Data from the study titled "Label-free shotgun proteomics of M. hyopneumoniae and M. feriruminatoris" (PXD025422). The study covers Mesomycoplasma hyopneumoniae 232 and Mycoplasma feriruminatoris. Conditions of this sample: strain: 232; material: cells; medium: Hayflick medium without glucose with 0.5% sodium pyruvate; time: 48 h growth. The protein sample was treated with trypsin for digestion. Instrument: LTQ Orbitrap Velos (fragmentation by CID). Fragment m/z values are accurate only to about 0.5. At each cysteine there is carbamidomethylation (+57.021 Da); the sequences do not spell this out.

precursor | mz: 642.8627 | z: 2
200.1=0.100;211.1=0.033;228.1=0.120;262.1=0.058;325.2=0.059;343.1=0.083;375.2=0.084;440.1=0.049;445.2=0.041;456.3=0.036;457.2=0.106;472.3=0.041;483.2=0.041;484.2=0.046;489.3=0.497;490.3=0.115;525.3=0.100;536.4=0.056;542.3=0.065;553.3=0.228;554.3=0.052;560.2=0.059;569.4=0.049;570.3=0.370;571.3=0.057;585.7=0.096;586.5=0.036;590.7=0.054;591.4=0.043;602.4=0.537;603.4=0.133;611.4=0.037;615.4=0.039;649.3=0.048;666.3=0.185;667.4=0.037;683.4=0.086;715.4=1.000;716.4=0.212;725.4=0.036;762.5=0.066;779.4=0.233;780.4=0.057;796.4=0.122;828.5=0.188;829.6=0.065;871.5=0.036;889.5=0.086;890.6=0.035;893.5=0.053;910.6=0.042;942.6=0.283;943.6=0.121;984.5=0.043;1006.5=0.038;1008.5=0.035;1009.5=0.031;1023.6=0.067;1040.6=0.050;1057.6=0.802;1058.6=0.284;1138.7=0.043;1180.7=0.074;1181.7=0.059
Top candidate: NLDNILLNLDK [0.99]
Molecular formula: C56H97N15O19 | Calculated monoisotopic mass: 1283.7085 Da | Share of listed intensity explained: 85% | Source protein: 5'-3' exonuclease (polA, Q5ZZV9) | Protein's organism: Mesomycoplasma hyopneumoniae | Neutral mass: 1283.711 Da
What each peak is: 715.4 (y(6)); 1057.6 (y(9)); 602.4 (y(5)); 489.3 (y(4)); 570.3 (b(5)); 1058.6 (y(9) M+1); 942.6 (y(8)); 779.4 (b(7)-NH3); 553.3 (b(5)-NH3); 716.4 (y(6) M+1); 828.5 (y(7)); 666.3 (b(6)-NH3); 603.4 (y(5) M+1); 796.4 (b(7)); 943.6 (y(8) M+1); 228.1 (b(2)); 490.3 (y(4) M+1); 457.2 (b(4)); 200.1 (a(2)); 585.7 (y(10)^2); 683.4 (b(6)); 375.2 (y(3)); 343.1 (b(3)); 1023.6 (b(9)); 829.6 (y(7) M+1); 542.3 (a(5)); 325.2 (b(3)-H2O); 262.1 (y(2)); 571.3 (b(5) M+1); 780.4 (b(7)-NH3 M+1); 893.5 (b(8)-NH3); 554.3 (b(5)-NH3 M+1); 1040.6 (y(9)-NH3); 440.1 (b(4)-NH3); 1138.7 (b(10)); 910.6 (b(8)); 1006.5 (b(9)-NH3); 667.4 (b(6)-NH3 M+1); 211.1 (b(2)-NH3)